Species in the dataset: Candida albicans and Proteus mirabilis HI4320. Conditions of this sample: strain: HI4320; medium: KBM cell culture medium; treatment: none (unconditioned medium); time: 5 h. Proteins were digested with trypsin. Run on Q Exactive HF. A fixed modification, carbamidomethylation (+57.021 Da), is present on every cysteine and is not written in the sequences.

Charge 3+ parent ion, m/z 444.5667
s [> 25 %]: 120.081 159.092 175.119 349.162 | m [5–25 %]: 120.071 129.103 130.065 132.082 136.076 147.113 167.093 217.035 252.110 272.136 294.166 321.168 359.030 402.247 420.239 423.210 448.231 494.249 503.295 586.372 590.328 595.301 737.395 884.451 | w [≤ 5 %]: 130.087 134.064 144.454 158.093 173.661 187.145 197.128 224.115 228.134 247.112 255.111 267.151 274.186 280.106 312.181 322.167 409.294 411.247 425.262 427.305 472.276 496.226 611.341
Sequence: PGGHVFFSTINR
Assignment confidence: 0.99
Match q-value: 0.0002 | From protein: Ubiquinone biosynthesis O-methyltransferase (ubiG, B4EZ30) | Protein positions: 151-162 | Species: Proteus mirabilis | Measured neutral mass: 1330.678 Da | Residues whose order the peaks leave open: P1-H4, I10-N11
Marked peaks: imm(F) (120.081), y1-NH3 (158.093), y1 (175.119), int. IN (228.134), int. GGH (252.110), y2-NH3 (272.136), a4 (321.168), b4 (349.162), y3 (402.247), a5 (420.239), b5 (448.231), y4 (503.295), y5 (590.328), b6 (595.301), y6 (737.395)